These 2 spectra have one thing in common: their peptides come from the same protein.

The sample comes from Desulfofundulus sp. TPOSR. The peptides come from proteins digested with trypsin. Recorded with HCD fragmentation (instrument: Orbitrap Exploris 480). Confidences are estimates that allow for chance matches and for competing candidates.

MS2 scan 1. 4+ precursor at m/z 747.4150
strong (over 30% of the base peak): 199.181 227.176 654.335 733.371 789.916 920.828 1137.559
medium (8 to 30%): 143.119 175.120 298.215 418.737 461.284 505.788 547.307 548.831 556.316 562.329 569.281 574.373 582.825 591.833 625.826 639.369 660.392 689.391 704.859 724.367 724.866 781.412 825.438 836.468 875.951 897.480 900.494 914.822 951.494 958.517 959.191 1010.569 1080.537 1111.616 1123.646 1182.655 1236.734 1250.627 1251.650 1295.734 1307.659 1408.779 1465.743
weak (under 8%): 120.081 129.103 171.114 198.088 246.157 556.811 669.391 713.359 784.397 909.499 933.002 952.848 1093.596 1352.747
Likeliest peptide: ILANEEIRALITALGTGIGEDFDLSKAR
Confidence: 99%
Other candidates: -
Assigned peaks:
y1 +R: 175.120
y2 +A: 246.157
y4 +SK: 461.284
y5 +L: 574.373
y6 +D: 689.391
y7 +F: 836.468
y7++: 418.737
y8 +D: 951.494
y9 +E: 1080.537
y10 +G: 1137.559
y10++: 569.281
y11++ +I: 625.826
y12 +G: 1307.659
y12++: 654.335
y13++ +T: 704.859
y14 +G: 1465.743
y14++: 733.371
y15++ +L: 789.916
y16++ +A: 825.438
y17++ +T: 875.951
y26+++: 920.828
y27+++ +L: 958.517
b2 +IL: 227.176
b3 +A: 298.215
b9: 1010.569
b9++: 505.788
b10 +L: 1123.646
b10++: 562.329
b11 +I: 1236.734
b12++ +T: 669.391
y14-H2O++: 724.367
y14-NH3++: 724.866
y21-H2O++: 1093.596
b12-H2O++: 660.392
a2: 199.181
int(LG-CO): 143.119
int(LG): 171.114
immonium F: 120.081

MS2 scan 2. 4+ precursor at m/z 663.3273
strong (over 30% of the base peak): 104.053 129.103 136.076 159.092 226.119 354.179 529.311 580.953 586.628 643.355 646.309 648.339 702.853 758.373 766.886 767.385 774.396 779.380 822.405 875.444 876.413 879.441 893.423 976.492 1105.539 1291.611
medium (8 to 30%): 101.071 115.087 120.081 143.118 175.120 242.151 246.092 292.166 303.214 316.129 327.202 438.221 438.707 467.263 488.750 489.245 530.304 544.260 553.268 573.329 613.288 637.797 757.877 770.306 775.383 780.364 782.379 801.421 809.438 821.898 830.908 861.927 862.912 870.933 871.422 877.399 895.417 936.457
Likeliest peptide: YKGLGEMNPQQLWETTMNPEKR
Confidence: 99%
Other candidates: -
Assigned peaks:
y1 +R: 175.120
y2 +K: 303.214
y4 +PE: 529.311
y5 +N: 643.355
y6 +M: 774.396
y7 +T: 875.444
y7++: 438.221
y8 +T: 976.492
y8++: 488.750
y9 +E: 1105.539
y9++: 553.268
y10 +W: 1291.611
y10++: 646.309
y11++ +L: 702.853
y12++ +Q: 766.886
y13++ +Q: 830.908
y14++ +P: 879.441
y14+++: 586.628
y15++ +N: 936.457
b2 +YK: 292.166
b6: 648.339
b7 +M: 779.380
b8 +N: 893.423
y9-H2O++: 544.260
y10-NH3++: 637.797
y12-H2O++: 757.877
y12-NH3++: 758.373
y13-H2O++: 821.898
y13-NH3++: 822.405
y14-NH3++: 870.933
b8-NH3++: 438.707
int(PQ): 226.119
int(QL): 242.151
int(MN): 246.092
int(WE): 316.129
int(PQQ): 354.179
int(PQQL): 467.263
immonium Q: 101.071
immonium M: 104.053
immonium Y: 136.076
immonium W: 159.092
y12++ M+1: 767.385

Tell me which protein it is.
DNA gyrase subunit B (gyrB, A0A1M6D121, Desulfofundulus thermosubterraneus).

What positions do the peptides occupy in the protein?
ILANEEIRALITALGTGIGEDFDLSKAR (464-491), YKGLGEMNPQQLWETTMNPEKR (571-592).

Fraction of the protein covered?
A total of 50 of 636 residues (8%).